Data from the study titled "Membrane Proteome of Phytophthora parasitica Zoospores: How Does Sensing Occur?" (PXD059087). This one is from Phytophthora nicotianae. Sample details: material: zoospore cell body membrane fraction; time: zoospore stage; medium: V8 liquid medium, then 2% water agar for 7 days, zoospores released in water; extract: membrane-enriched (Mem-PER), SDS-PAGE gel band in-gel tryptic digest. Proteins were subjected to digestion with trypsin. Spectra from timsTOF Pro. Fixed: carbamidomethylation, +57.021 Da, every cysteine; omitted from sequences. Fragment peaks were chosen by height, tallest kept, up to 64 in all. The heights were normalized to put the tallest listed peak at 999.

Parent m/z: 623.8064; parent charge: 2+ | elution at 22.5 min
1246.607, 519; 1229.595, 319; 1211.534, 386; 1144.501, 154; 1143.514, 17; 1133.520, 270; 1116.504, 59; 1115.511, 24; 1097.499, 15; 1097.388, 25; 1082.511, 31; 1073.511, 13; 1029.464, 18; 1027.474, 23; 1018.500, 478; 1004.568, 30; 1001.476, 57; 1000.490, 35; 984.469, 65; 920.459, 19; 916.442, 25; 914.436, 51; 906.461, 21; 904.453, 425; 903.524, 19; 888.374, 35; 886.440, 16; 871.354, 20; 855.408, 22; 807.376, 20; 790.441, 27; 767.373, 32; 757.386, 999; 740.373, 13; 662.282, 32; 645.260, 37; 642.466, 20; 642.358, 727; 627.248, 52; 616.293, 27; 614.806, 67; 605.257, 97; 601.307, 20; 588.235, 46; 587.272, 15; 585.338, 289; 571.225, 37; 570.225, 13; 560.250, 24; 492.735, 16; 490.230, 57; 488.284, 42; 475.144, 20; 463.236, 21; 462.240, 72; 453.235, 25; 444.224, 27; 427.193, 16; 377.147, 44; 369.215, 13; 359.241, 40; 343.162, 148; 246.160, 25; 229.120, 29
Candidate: LDNFDGPEIAR, firm, 99%
Chemical formula: C54H83N15O19
Precursor mass error: -0.6 ppm
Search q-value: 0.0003
Observed mass: 1245.598 Da
Order not fixed by the main ion series: A10-R11
Assignments:
246.160,y2
359.241,y3
488.284,y4
585.338,y5
642.358,y6
757.386,y7
904.453,y8
1018.500,y9
1133.520,y10
229.120,b2
343.162,b3
490.230,b4
605.257,b5
662.282,b6
888.374,b8
886.440,y8-H2O
1000.490,y9-H2O
1115.511,y10-H2O
1116.504,y10-NH3
588.235,b5-NH3
645.260,b6-NH3
871.354,b8-NH3
614.806,parent-H2O^2+
1246.607,parent
377.147,int DNF